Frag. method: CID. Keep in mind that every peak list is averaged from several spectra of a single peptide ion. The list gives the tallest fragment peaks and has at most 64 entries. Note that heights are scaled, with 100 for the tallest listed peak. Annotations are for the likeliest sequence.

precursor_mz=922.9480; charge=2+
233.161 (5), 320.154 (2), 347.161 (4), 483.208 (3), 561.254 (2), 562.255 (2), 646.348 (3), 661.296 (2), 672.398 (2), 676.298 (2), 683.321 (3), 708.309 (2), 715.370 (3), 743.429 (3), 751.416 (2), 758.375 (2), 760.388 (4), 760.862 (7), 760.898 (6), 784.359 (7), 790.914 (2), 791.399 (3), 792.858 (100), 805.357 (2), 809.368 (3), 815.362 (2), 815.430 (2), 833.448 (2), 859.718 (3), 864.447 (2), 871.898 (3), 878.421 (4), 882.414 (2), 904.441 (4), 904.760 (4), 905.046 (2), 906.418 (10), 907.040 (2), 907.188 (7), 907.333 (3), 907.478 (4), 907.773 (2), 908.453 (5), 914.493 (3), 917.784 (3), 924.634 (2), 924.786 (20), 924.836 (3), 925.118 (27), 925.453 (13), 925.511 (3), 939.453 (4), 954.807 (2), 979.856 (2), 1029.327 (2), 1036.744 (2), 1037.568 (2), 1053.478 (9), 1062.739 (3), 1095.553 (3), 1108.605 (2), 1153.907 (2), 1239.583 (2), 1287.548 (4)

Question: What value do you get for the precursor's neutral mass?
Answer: Result 1843.881 Da; calc: (m/z − 1.00728) × 2.

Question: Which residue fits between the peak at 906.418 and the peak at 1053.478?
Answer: With a residue mass of 147.068, phenylalanine (F) matches the gap of 147.060.

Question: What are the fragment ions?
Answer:
y3+	347.161
y5+	561.254
y7+	809.368
y8+	906.418
y9+	1053.478
y11+	1287.548
y14++	792.858
b8+	939.453
y14-CH4SO++	760.862
a2+	233.161

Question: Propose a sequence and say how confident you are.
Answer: FIPSLSM(+15.99)FPTFDVGDR
Reliability: 99%

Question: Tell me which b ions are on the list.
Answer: b8.